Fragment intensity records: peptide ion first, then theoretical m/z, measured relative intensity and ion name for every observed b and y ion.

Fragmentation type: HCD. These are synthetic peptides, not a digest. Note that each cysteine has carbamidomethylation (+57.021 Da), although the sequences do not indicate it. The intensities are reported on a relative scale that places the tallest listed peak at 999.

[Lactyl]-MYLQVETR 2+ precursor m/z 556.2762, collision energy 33
- moz=175.12 | relInt=244 | ion=y1
- moz=204.07 | relInt=101 | ion=b1
- moz=276.17 | relInt=330 | ion=y2
- moz=367.13 | relInt=437 | ion=b2
- moz=373.21 | relInt=14 | ion=y6^2
- moz=405.21 | relInt=248 | ion=y3
- moz=480.22 | relInt=67 | ion=b3
- moz=504.28 | relInt=546 | ion=y4
- moz=632.34 | relInt=999 | ion=y5
- moz=745.42 | relInt=738 | ion=y6
- moz=908.48 | relInt=360 | ion=y7

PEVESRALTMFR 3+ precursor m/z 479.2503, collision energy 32
- moz=175.12 | relInt=100 | ion=y1
- moz=227.10 | relInt=150 | ion=b2
- moz=322.19 | relInt=20 | ion=y2
- moz=326.17 | relInt=20 | ion=b3
- moz=453.23 | relInt=30 | ion=y3
- moz=491.27 | relInt=320 | ion=y8^2
- moz=492.26 | relInt=30 | ion=b9^2
- moz=554.28 | relInt=70 | ion=y4
- moz=555.79 | relInt=170 | ion=y9^2
- moz=605.32 | relInt=769 | ion=y10^2
- moz=667.36 | relInt=30 | ion=y5
- moz=669.85 | relInt=999 | ion=y11^2
- moz=738.40 | relInt=80 | ion=y6

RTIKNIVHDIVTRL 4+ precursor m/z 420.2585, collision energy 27
- moz=132.10 | relInt=50 | ion=y1
- moz=244.66 | relInt=30 | ion=y4^2
- moz=250.17 | relInt=30 | ion=b4^2
- moz=258.16 | relInt=130 | ion=b2
- moz=288.20 | relInt=20 | ion=y2
- moz=301.21 | relInt=20 | ion=y5^2
- moz=307.19 | relInt=90 | ion=b5^2
- moz=321.53 | relInt=170 | ion=b8^3
- moz=359.88 | relInt=669 | ion=b9^3
- moz=363.73 | relInt=60 | ion=b6^2
- moz=371.24 | relInt=430 | ion=b3
- moz=389.25 | relInt=480 | ion=y3
- moz=397.57 | relInt=70 | ion=b10^3
- moz=413.27 | relInt=80 | ion=b7^2
- moz=427.25 | relInt=310 | ion=y7^2
- moz=436.60 | relInt=50 | ion=y11^3
- moz=476.78 | relInt=270 | ion=y8^2
- moz=481.80 | relInt=260 | ion=b8^2
- moz=488.32 | relInt=999 | ion=y4
- moz=499.34 | relInt=250 | ion=b4
- moz=533.32 | relInt=150 | ion=y9^2
- moz=539.31 | relInt=599 | ion=b9^2
- moz=590.35 | relInt=420 | ion=y10^2
- moz=595.85 | relInt=110 | ion=b10^2
- moz=601.40 | relInt=250 | ion=y5
- moz=613.38 | relInt=30 | ion=b5
- moz=654.39 | relInt=50 | ion=y11^2
- moz=716.43 | relInt=240 | ion=y6
- moz=726.46 | relInt=10 | ion=b6
- moz=825.53 | relInt=20 | ion=b7
- moz=853.49 | relInt=100 | ion=y7
- moz=952.56 | relInt=50 | ion=y8

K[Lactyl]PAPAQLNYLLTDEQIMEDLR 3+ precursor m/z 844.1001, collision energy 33
- moz=175.12 | relInt=865 | ion=y1
- moz=288.20 | relInt=999 | ion=y2
- moz=369.21 | relInt=206 | ion=b3
- moz=403.23 | relInt=177 | ion=y3
- moz=528.28 | relInt=292 | ion=b9^2
- moz=532.27 | relInt=210 | ion=y4
- moz=663.31 | relInt=436 | ion=y5
- moz=665.36 | relInt=274 | ion=b6
- moz=776.40 | relInt=302 | ion=y6
- moz=892.49 | relInt=555 | ion=b8
- moz=1033.50 | relInt=282 | ion=y8
- moz=1055.55 | relInt=484 | ion=b9
- moz=1148.53 | relInt=378 | ion=y9
- moz=1168.64 | relInt=274 | ion=b10
- moz=1249.57 | relInt=552 | ion=y10
- moz=1281.72 | relInt=202 | ion=b11
- moz=1362.66 | relInt=273 | ion=y11

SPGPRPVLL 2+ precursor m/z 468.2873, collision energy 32
- moz=132.10 | relInt=879 | ion=y1
- moz=185.09 | relInt=240 | ion=b2
- moz=242.11 | relInt=130 | ion=b3
- moz=245.19 | relInt=290 | ion=y2
- moz=346.20 | relInt=230 | ion=b7^2
- moz=402.74 | relInt=80 | ion=b8^2
- moz=424.77 | relInt=250 | ion=y8^2
- moz=495.27 | relInt=80 | ion=b5
- moz=691.39 | relInt=999 | ion=b7
- moz=694.46 | relInt=410 | ion=y6
- moz=751.48 | relInt=909 | ion=y7
- moz=804.47 | relInt=599 | ion=b8
- moz=848.54 | relInt=160 | ion=y8

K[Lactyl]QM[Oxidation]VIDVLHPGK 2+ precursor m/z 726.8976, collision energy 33
- moz=147.11 | relInt=112 | ion=y1
- moz=204.13 | relInt=195 | ion=y2
- moz=301.19 | relInt=999 | ion=y3
- moz=329.18 | relInt=478 | ion=b2
- moz=438.25 | relInt=192 | ion=y4
- moz=476.22 | relInt=257 | ion=b3
- moz=551.33 | relInt=77 | ion=y5
- moz=562.81 | relInt=20 | ion=y10^2
- moz=575.29 | relInt=110 | ion=b4
- moz=576.81 | relInt=12 | ion=b9^2
- moz=650.40 | relInt=121 | ion=y6
- moz=688.37 | relInt=45 | ion=b5
- moz=765.43 | relInt=232 | ion=y7
- moz=803.40 | relInt=42 | ion=b6
- moz=878.51 | relInt=253 | ion=y8
- moz=902.47 | relInt=72 | ion=b7
- moz=977.58 | relInt=217 | ion=y9
- moz=1015.55 | relInt=48 | ion=b8
- moz=1124.61 | relInt=319 | ion=y10
- moz=1152.61 | relInt=80 | ion=b9
- moz=1252.67 | relInt=31 | ion=y11

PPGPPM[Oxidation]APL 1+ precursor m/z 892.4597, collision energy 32
- moz=195.11 | relInt=50 | ion=b2
- moz=229.15 | relInt=240 | ion=y2
- moz=252.13 | relInt=260 | ion=b3
- moz=300.19 | relInt=80 | ion=y3
- moz=349.19 | relInt=430 | ion=b4
- moz=446.24 | relInt=70 | ion=b5
- moz=544.28 | relInt=240 | ion=y5
- moz=593.28 | relInt=130 | ion=b6
- moz=641.33 | relInt=999 | ion=y6
- moz=664.31 | relInt=529 | ion=b7
- moz=698.35 | relInt=390 | ion=y7
- moz=761.37 | relInt=40 | ion=b8
- moz=795.41 | relInt=719 | ion=y8

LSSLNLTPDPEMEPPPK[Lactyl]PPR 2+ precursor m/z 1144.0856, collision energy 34
- moz=175.12 | relInt=91 | ion=y1
- moz=201.12 | relInt=46 | ion=b2
- moz=288.16 | relInt=39 | ion=b3
- moz=369.22 | relInt=214 | ion=y3
- moz=515.28 | relInt=90 | ion=b5
- moz=628.37 | relInt=48 | ion=b6
- moz=666.39 | relInt=42 | ion=y5
- moz=729.41 | relInt=57 | ion=b7
- moz=763.45 | relInt=82 | ion=y6
- moz=860.50 | relInt=999 | ion=y7
- moz=989.54 | relInt=73 | ion=y8
- moz=1120.58 | relInt=80 | ion=y9
- moz=1249.62 | relInt=22 | ion=y10
- moz=1346.68 | relInt=752 | ion=y11
- moz=1461.70 | relInt=48 | ion=y12
- moz=1558.76 | relInt=553 | ion=y13
- moz=1659.80 | relInt=121 | ion=y14
- moz=1772.89 | relInt=23 | ion=y15

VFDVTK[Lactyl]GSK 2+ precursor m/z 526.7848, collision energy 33
- moz=147.11 | relInt=99 | ion=y1
- moz=234.14 | relInt=31 | ion=y2
- moz=247.14 | relInt=142 | ion=b2
- moz=291.17 | relInt=168 | ion=y3
- moz=362.17 | relInt=145 | ion=b3
- moz=477.25 | relInt=22 | ion=y8^2
- moz=491.28 | relInt=170 | ion=y4
- moz=592.33 | relInt=379 | ion=y5
- moz=691.40 | relInt=282 | ion=y6
- moz=806.43 | relInt=999 | ion=y7
- moz=953.49 | relInt=410 | ion=y8

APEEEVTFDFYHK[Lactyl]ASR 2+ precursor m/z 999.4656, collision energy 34
- moz=169.10 | relInt=307 | ion=b2
- moz=175.12 | relInt=690 | ion=y1
- moz=298.14 | relInt=395 | ion=b3
- moz=333.19 | relInt=93 | ion=y3
- moz=427.18 | relInt=222 | ion=b4
- moz=533.30 | relInt=110 | ion=y4
- moz=556.22 | relInt=356 | ion=b5
- moz=670.36 | relInt=230 | ion=y5
- moz=980.49 | relInt=533 | ion=y7
- moz=1095.52 | relInt=471 | ion=y8
- moz=1242.59 | relInt=424 | ion=y9
- moz=1343.64 | relInt=999 | ion=y10
- moz=1442.71 | relInt=385 | ion=y11
- moz=1571.75 | relInt=147 | ion=y12
- moz=1665.74 | relInt=104 | ion=b13

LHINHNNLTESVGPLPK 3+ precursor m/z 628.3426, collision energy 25
- moz=147.11 | relInt=20 | ion=y1
- moz=244.17 | relInt=370 | ion=y2
- moz=251.15 | relInt=440 | ion=b2
- moz=308.17 | relInt=20 | ion=b5^2
- moz=364.23 | relInt=80 | ion=b3
- moz=365.19 | relInt=140 | ion=b6^2
- moz=422.21 | relInt=939 | ion=b7^2
- moz=454.30 | relInt=90 | ion=y4
- moz=464.26 | relInt=50 | ion=y9^2
- moz=478.28 | relInt=20 | ion=b4
- moz=478.76 | relInt=999 | ion=b8^2
- moz=511.32 | relInt=470 | ion=y5
- moz=529.28 | relInt=609 | ion=b9^2
- moz=593.80 | relInt=350 | ion=b10^2
- moz=610.39 | relInt=180 | ion=y6
- moz=615.34 | relInt=60 | ion=b5
- moz=637.32 | relInt=310 | ion=b11^2
- moz=686.85 | relInt=100 | ion=b12^2
- moz=697.42 | relInt=480 | ion=y7
- moz=703.38 | relInt=80 | ion=y13^2
- moz=715.36 | relInt=170 | ion=b13^2
- moz=729.38 | relInt=30 | ion=b6
- moz=760.40 | relInt=140 | ion=y14^2
- moz=763.89 | relInt=40 | ion=b14^2
- moz=816.94 | relInt=669 | ion=y15^2
- moz=820.43 | relInt=140 | ion=b15^2
- moz=826.47 | relInt=599 | ion=y8
- moz=843.42 | relInt=100 | ion=b7
- moz=885.47 | relInt=40 | ion=y16^2
- moz=927.51 | relInt=869 | ion=y9
- moz=956.51 | relInt=110 | ion=b8
- moz=1040.60 | relInt=110 | ion=y10
- moz=1057.55 | relInt=30 | ion=b9
- moz=1154.64 | relInt=60 | ion=y11
- moz=1186.60 | relInt=10 | ion=b10
- moz=1268.68 | relInt=20 | ion=y12
- moz=1429.72 | relInt=10 | ion=b13

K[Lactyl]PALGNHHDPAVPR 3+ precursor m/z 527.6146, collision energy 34
- moz=175.12 | relInt=61 | ion=y1
- moz=270.16 | relInt=20 | ion=b5^2
- moz=270.17 | relInt=20 | ion=y5^2
- moz=272.17 | relInt=98 | ion=y2
- moz=298.18 | relInt=49 | ion=b2
- moz=369.21 | relInt=113 | ion=b3
- moz=371.24 | relInt=19 | ion=y3
- moz=396.21 | relInt=75 | ion=y7^2
- moz=442.28 | relInt=24 | ion=y4
- moz=464.74 | relInt=45 | ion=y8^2
- moz=482.30 | relInt=18 | ion=b4
- moz=521.76 | relInt=77 | ion=b9^2
- moz=521.76 | relInt=77 | ion=y9^2
- moz=539.33 | relInt=999 | ion=y5
- moz=550.27 | relInt=171 | ion=y10^2
- moz=605.80 | relInt=21 | ion=b11^2
- moz=606.82 | relInt=106 | ion=y11^2
- moz=642.33 | relInt=198 | ion=y12^2
- moz=653.36 | relInt=24 | ion=b6
- moz=654.36 | relInt=139 | ion=y6
- moz=690.86 | relInt=277 | ion=y13^2
- moz=790.42 | relInt=57 | ion=b7
- moz=791.42 | relInt=132 | ion=y7
- moz=928.47 | relInt=36 | ion=y8
- moz=1099.54 | relInt=29 | ion=y10
- moz=1212.62 | relInt=12 | ion=y11

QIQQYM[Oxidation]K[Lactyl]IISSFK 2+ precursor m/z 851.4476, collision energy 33
- moz=147.11 | relInt=383 | ion=y1
- moz=242.15 | relInt=286 | ion=b2
- moz=294.18 | relInt=256 | ion=y2
- moz=370.21 | relInt=282 | ion=b3
- moz=381.21 | relInt=374 | ion=y3
- moz=468.25 | relInt=999 | ion=y4
- moz=581.33 | relInt=699 | ion=y5
- moz=694.41 | relInt=325 | ion=y6
- moz=704.86 | relInt=45 | ion=b11^2
- moz=787.42 | relInt=166 | ion=y12^2
- moz=808.37 | relInt=70 | ion=b6
- moz=894.53 | relInt=327 | ion=y7
- moz=1041.56 | relInt=246 | ion=y8
- moz=1204.63 | relInt=290 | ion=y9
- moz=1332.69 | relInt=151 | ion=y10
- moz=1460.75 | relInt=183 | ion=y11